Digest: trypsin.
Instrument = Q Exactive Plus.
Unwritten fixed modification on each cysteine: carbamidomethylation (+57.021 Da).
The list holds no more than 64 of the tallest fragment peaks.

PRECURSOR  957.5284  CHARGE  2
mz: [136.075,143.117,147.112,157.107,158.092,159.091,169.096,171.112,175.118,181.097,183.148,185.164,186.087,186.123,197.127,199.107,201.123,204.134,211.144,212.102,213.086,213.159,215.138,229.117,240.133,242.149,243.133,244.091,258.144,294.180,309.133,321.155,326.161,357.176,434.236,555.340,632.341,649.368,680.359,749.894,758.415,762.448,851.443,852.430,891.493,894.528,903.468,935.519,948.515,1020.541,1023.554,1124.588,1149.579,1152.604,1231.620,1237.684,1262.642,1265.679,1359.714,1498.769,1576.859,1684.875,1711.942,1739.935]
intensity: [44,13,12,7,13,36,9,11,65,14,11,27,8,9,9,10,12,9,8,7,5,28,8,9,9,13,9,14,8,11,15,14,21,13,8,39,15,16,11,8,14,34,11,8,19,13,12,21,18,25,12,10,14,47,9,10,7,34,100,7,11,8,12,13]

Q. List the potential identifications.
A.
* VLWRPIEEELPTLYR: 99%

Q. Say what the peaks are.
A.
1359.71,y11
175.12,y1
1152.60,b9
136.08,imm Y
555.34,b4
159.09,imm W
762.45,y6
1265.68,b10
213.16,b2
185.16,a2
1020.54,y8
891.49,y7
948.52,precursor-H2O 2+
649.37,y5
632.34,y5-NH3
321.16,y2-NH3
181.10,internal PT-H2O
758.42,y12 2+
1149.58,y9
894.53,b7
1739.94,b14
158.09,y1-NH3
1023.55,b8
1711.94,a14
171.11,internal PT-CO
851.44,y13 2+
680.36,y11 2+
183.15,internal PI-CO
1576.86,b13
1237.68,a10
199.11,internal PT
197.13,internal TL-H2O
243.13,internal IE
434.24,y3-NH3
1684.88,y13-NH3
211.14,internal PI
215.14,internal TL
749.89,y12-NH3 2+
1498.77,y12-NH3
157.11,y1-H2O

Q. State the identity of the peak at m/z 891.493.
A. The peak at m/z 891.493 comes from y7, that is, the last 7 residues (ELPTLYR), charge 1+.